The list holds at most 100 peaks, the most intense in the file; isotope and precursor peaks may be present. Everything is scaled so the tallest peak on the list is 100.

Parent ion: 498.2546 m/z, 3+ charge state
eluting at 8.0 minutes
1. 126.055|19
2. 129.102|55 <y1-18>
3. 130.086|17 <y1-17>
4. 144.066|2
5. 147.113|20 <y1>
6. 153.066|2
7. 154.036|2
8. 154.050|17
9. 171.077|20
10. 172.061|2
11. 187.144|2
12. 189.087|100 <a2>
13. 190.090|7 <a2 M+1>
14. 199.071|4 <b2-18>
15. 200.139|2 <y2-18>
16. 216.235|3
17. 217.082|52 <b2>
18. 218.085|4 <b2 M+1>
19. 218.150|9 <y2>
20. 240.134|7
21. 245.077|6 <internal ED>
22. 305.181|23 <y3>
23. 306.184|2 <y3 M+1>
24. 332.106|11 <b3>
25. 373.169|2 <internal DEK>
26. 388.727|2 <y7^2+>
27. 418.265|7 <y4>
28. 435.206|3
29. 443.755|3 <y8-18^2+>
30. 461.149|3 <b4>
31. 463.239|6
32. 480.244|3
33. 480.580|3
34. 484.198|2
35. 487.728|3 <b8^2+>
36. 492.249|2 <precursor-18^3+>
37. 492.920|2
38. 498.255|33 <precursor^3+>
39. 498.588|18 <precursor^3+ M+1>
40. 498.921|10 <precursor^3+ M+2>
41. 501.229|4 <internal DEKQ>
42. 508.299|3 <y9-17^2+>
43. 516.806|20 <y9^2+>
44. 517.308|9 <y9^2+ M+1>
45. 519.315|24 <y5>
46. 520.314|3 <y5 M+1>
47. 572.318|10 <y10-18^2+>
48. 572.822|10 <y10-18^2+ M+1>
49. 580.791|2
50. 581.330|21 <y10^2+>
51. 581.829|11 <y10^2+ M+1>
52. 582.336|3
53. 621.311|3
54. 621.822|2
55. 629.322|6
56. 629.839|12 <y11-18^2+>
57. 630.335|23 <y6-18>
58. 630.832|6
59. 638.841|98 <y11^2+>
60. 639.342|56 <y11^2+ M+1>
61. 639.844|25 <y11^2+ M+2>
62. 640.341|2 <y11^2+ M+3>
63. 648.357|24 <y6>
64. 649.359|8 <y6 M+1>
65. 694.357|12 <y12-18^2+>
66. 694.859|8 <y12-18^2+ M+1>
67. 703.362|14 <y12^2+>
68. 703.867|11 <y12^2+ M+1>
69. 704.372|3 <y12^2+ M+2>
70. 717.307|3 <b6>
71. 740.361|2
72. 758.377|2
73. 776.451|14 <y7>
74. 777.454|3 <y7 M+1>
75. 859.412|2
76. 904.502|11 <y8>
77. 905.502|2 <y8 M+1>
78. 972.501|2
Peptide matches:
1. SEDEKQKETISAK	99%
Modified residues: none
Formula: C61H105N17O26
Intensity explained: 87%
Bonds covered: 12 of 12
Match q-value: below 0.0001
Protein: Heat shock 70 kDa protein cognate 4 (100114493, A0A7M6UWG2)
Protein positions: 527-539
Taxon: Nasonia vitripennis
Measured neutral mass: 1491.742 Da
Order taken from the database: none

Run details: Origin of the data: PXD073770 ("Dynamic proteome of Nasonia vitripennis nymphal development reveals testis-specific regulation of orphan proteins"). Species: Nasonia vitripennis. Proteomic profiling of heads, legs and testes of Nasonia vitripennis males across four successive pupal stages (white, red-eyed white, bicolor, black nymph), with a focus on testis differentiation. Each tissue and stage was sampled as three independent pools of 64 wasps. Proteolysis was carried out with trypsin. Instrument: Q Exactive HF.